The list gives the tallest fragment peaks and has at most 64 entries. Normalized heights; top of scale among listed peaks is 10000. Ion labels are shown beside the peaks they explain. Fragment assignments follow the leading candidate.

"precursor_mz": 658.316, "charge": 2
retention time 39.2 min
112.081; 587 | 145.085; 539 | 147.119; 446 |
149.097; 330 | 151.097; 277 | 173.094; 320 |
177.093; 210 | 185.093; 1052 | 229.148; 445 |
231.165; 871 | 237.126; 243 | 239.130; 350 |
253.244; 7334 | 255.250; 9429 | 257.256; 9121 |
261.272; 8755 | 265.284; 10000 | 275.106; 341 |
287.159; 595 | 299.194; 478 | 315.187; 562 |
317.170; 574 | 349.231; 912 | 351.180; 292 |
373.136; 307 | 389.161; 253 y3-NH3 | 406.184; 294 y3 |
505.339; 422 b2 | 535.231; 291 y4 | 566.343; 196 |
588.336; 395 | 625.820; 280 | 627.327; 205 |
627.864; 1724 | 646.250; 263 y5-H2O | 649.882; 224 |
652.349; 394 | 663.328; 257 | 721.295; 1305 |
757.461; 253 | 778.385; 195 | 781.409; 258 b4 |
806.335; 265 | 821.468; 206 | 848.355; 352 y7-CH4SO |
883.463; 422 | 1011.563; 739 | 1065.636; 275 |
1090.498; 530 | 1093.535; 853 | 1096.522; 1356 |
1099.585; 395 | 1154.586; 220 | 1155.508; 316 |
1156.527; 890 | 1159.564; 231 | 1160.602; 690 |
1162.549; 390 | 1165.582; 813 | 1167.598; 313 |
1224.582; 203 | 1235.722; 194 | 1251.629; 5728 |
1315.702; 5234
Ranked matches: {"(tmtpro)-VTM(ox)EEAC(cam)R": "90%"}
Mods: a TMTpro tag on the N-terminus, oxidation on M3 and carbamidomethylation on C7; Molecular formula: C46[13C]7H91N13[15N]2O19S2; Calculated mass: 1314.6233 Da; Share of listed intensity explained: 3%; Cleavages seen: 3 of 7; Measured neutral mass: 1314.617 Da; Residues the ladder does not order: V1-T2, M3-E4, A6-R8

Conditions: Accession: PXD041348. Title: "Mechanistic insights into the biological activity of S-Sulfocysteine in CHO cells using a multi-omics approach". The specimen is from Cricetulus griseus. The study examines how S-sulfocysteine, a cysteine derivative used in feeds, is taken up and metabolized by antibody-producing CHO-K1 GS cells during a fed-batch process. Cells fed cysteine or S-sulfocysteine were sampled over culture days for metabolomics and TMT-based proteomics. These runs are high-pH fractions of one TMT-multiplexed day-10 proteome sample. The sample: run type: fraction series; strain: CHO-K1 GS; material: cells; extract: tryptic peptides, high pH reversed-phase fraction; fraction: fraction 1. Protease used: trypsin. Instrument of acquisition: timsTOF Pro.